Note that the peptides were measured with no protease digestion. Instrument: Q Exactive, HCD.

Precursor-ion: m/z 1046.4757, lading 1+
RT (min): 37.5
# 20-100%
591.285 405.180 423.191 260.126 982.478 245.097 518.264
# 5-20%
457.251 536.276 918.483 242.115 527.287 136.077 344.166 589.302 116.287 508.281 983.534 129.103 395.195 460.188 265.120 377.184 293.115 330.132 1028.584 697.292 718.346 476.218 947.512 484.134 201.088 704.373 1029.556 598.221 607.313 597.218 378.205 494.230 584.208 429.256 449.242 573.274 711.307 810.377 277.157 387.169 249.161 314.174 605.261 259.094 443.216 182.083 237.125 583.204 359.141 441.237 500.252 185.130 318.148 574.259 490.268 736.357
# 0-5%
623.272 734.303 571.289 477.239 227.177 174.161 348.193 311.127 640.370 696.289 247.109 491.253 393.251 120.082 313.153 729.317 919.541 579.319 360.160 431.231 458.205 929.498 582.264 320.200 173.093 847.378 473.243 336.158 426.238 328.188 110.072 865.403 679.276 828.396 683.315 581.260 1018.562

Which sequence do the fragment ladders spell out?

Charge 1+ and m/z 1046.4757 put the neutral mass of the precursor at 1045.468 Da.

We read the b series from the N-terminus, starting from a proton (1.007):
b? 260.126: +259.119 = a gap that fits C + R, or K + M, or M + Q (order open)
b? 423.191: +163.065 = Y
b? 536.276: +113.085 = L/I
b? 607.313: +71.037 = A
b? 736.357: +129.044 = E
b? 865.403: +129.046 = E
(MH+ - H2O) less the final b ion: 163.06 = Y

From these steps alone: <gap 259.119>YLAEEY. Leu and Ile weigh the same, so both are written L.

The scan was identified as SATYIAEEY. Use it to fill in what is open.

259.119 Da is SAT, whose residues add up to 259.117.
Whole peptide: calculated 1045.460 Da, measured 1045.468.

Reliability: 99%
Peak identities: b4-H2O 405.180, b4 423.191, b3 260.126, b5-H2O 518.264, b5 536.276, imm. Y 136.077, b6-H2O 589.302, a5 508.281, a4 395.195, y2-H2O 293.115, internal AEE 330.132, b7-H2O 718.346, b6 607.313, internal TYI 378.205, internal ATYI 449.242, internal IAE 314.174, internal IAEE 443.216, y1 182.083, internal ATY-H2O 318.148, b7 736.357, internal YIAE 477.239, internal YIA 348.193, y2 311.127, a6 579.319, internal ATY 336.158, b8 865.403